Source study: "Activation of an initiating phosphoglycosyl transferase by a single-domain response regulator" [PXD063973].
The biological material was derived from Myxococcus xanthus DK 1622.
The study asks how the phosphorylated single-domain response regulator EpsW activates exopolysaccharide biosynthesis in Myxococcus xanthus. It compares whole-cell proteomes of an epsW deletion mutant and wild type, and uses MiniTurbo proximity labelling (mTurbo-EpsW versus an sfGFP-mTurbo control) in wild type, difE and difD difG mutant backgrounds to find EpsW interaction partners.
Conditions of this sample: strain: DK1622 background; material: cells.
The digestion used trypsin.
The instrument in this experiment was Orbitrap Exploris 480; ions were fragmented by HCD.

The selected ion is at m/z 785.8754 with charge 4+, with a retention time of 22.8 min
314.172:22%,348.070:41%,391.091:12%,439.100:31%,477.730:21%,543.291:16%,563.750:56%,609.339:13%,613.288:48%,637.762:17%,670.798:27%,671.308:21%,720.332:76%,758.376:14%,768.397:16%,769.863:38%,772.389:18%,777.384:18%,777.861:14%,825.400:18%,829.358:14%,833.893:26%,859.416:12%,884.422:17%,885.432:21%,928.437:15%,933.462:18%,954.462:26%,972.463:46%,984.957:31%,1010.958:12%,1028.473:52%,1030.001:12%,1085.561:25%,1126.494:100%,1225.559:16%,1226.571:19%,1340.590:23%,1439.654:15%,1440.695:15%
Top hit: DVVNKAEESLSGGSTQVVDVPEAHQEMER
Chance of being right: 90%
Could also be: -
Mods: none
Formula: C129H210N38O51S
Monoisotopic mass: 3139.4728 Da
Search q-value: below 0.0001
Protein: HDIG domain protein (MXAN_4737, Q1D374)
Position in protein: 249-277
Taxon: Myxococcus xanthus
Precursor neutral mass: 3139.472 Da
Ion assignments:
314.172	b(3)
477.730	b(9)-H2O^2+
563.750	y(9)^2+
609.339	b(6)-H2O
613.288	y(10)^2+
670.798	y(11)^2+
720.332	y(12)^2+
769.863	y(13)^2+
829.358	y(6)
833.893	y(14)^2+
884.422	y(15)^2+
885.432	b(8)
954.462	b(9)-H2O
972.463	b(9)
984.957	y(18)^2+
1028.473	y(19)^2+
1085.561	b(10)
1126.494	y(9)
1225.559	y(10)
1226.571	y(10) iso1
1340.590	y(11)
1439.654	y(12)